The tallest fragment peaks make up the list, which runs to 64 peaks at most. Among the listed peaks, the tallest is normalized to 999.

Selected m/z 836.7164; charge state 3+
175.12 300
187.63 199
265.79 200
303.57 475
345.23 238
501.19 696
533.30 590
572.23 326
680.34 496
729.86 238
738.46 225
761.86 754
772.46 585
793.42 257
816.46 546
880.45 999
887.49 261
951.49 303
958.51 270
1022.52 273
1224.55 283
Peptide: FASYC[+71.0371]LTEPGSGSDAASLM[+15.9949]TSAVR
Reliability: 90%
Chemical formula: C105H166N28O39S2
Mass error: -1.4 ppm
Cleavages seen: 9 of 23
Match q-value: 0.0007
Protein match: Isobutyryl-CoA dehydrogenase, mitochondrial (ACAD8, Q0NXR6)
Protein's organism: Bos taurus
Measured neutral mass: 2507.127 Da
Matched peaks:
175.12 300 y(1)
187.63 199 ?
265.79 200 ?
303.57 475 ?
345.23 238 y(3)
501.19 696 int PGSGSD
533.30 590 y(5)
572.23 326 ?
680.34 496 y(6)
729.86 238 y(16)-CH4SO(2+)
738.46 225 ?
761.86 754 y(16)(2+)
772.46 585 ?
793.42 257 y(7)
816.46 546 ?
880.45 999 y(8)
887.49 261 y(9)-CH4SO
951.49 303 y(9)
958.51 270 ?
1022.52 273 y(10)
1224.55 283 ?

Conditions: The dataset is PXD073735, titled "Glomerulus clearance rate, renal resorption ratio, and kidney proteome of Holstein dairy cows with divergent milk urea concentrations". The sample comes from Bos taurus. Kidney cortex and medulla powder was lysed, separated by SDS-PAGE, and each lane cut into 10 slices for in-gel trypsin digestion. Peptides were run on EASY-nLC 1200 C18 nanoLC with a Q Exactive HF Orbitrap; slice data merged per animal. Sample conditions: strain: German Holstein; material: kidney cortex and medulla; medium: total mixed ration, 15% crude protein. Proteolytic enzyme: trypsin. Instrument for these spectra: Q Exactive HF.